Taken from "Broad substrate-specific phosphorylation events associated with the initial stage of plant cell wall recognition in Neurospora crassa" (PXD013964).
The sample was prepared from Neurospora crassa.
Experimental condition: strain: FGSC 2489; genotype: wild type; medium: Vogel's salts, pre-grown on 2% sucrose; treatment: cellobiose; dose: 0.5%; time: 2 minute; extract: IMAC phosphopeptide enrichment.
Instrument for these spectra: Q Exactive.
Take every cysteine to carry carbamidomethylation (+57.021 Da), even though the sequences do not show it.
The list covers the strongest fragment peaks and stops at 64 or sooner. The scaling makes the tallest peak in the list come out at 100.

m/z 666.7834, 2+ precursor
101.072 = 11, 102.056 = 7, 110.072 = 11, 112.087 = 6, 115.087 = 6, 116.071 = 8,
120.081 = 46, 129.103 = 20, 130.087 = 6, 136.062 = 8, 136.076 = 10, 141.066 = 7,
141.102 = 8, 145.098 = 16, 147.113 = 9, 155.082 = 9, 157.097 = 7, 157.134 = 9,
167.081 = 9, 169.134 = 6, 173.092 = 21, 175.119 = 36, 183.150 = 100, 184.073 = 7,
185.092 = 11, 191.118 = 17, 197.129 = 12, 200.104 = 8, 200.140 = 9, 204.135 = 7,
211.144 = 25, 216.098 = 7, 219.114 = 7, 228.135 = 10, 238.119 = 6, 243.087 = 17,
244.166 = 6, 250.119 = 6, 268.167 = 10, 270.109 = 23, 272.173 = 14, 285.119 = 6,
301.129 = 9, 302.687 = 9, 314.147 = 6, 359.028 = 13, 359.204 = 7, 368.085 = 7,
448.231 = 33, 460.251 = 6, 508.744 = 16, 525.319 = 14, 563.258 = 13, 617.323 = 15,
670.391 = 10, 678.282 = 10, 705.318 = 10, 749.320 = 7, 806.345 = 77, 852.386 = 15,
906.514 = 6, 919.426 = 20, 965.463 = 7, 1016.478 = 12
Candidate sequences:
#1 FAPIGADDFGS(ph)R	confident
Calculated monoisotopic mass: 1331.5547 Da
Precursor error: -1.9 ppm
Bond coverage: 2 of 11
Stretches of unproven order: F1-A2, P3-S11
Peaks accounted for: 806.345 -> y8-H3PO4 | 120.081 -> immonium F | 175.119 -> y1 | 448.231 -> y4-H3PO4 | 919.426 -> y9-H3PO4 | 191.118 -> a2 | 508.744 -> y10-H3PO4(2+) | 563.258 -> y5-H3PO4 | 1016.478 -> y10-H3PO4 | 268.167 -> internal PIG | 678.282 -> y6-H3PO4 | 219.114 -> b2 | 749.320 -> y7-H3PO4 | 112.087 -> immonium R-NH3